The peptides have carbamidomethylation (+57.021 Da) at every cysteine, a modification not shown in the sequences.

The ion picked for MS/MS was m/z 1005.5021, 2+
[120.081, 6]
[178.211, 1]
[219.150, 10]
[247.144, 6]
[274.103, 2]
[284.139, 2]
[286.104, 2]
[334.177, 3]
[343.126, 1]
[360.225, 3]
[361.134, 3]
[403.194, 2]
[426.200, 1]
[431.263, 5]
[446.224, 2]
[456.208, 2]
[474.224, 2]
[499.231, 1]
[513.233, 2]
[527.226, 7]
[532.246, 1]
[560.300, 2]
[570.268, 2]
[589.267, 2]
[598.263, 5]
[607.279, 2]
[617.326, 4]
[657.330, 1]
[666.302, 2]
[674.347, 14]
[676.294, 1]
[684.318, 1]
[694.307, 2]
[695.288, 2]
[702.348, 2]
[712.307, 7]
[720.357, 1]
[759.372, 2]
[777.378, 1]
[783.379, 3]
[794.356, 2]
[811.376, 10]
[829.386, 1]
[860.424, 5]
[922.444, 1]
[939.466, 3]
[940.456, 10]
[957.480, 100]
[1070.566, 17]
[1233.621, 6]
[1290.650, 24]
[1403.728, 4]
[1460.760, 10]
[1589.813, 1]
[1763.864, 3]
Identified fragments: y3 = 360.225, y4 = 431.263, y5 = 560.300, y6 = 617.326, y7 = 674.347, y8 = 860.424, y9 = 957.480, y10 = 1070.566, y11 = 1233.621, y12 = 1290.650, y13 = 1403.728, y14 = 1460.760, y15 = 1589.813, y17 = 1763.864, b2 = 247.144, b3 = 334.177, b6 = 607.279, b7 = 720.357, b8 = 777.378, y7-NH3 = 657.330, y9-H2O = 939.466, b4-H2O = 403.194, b5-H2O = 532.246, b6-H2O = 589.267, b7-H2O = 702.348, b8-H2O = 759.372, a2 = 219.150, internal SEG = 274.103, internal PW = 284.139, internal SSEG = 361.134, internal PWGGE = 527.226, internal PWGGEA = 598.263, imm. F = 120.081
Sequence: FVSSEGLGYIPWGGEANVK, 99%
PTMs: none
Monoisotopic mass: 2008.9894 Da
Precursor error: +0.1 ppm
Matched intensity: 81%
Cleavages seen: 15 of 18
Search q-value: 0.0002
Protein: Uncharacterized protein LOC113496988 (LOC113496988, A0A7E5VVB0)
Organism: Trichoplusia ni
Order not shown by the fragments: F1-V2, N17-K19

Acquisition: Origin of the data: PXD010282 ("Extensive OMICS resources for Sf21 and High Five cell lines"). The study covers Spodoptera frugiperda and Trichoplusia ni. Sample conditions: strain: High Five; material: cells; extract: tryptic peptides, high pH reversed-phase prefractionated; method: MaxQuant Andromeda peak list, HCD FTMS. Peptides were produced with trypsin as the protease. The software merged each recognised isotope cluster into one peak at charge 1.